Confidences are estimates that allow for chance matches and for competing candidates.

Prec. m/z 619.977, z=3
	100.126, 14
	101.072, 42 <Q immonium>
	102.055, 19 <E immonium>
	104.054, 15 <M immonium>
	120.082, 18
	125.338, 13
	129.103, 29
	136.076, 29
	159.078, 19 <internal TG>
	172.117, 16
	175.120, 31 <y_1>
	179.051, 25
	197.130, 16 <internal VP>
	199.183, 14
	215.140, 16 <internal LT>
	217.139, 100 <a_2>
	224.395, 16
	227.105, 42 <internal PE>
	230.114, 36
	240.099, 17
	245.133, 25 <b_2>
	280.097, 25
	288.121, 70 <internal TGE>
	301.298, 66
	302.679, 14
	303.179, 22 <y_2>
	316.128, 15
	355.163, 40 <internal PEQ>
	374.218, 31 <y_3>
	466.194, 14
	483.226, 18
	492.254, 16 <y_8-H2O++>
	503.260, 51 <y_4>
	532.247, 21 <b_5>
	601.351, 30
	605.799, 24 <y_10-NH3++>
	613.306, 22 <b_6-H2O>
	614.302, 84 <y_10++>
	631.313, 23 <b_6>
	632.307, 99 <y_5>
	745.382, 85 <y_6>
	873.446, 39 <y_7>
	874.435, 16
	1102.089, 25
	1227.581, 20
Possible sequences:
  MLTGEVPEQQLEEAQR: 0.99
Chemical formula: C77H128N22O29S
Calculated mass: 1856.8938 Da
Species: Homo sapiens
Precursor neutral mass: 1856.909 Da
Cleavage: one end was not made by the enzyme
Stretches of unproven order: M1-L2, T3-E5, P7-Q9

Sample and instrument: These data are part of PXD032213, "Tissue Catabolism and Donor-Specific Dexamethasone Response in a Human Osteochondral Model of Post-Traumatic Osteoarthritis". Species sampled: Homo sapiens. Recorded for this sample: material: explant culture medium; clinical group: normal (Collins grade 0-1); treatment: no treatment; time: pooled medium days 3-21; medium: low-glucose phenol red-free DMEM. Proteins were proteolysed with trypsin. Precursors were fragmented using HCD; instrument: Q Exactive HF-X.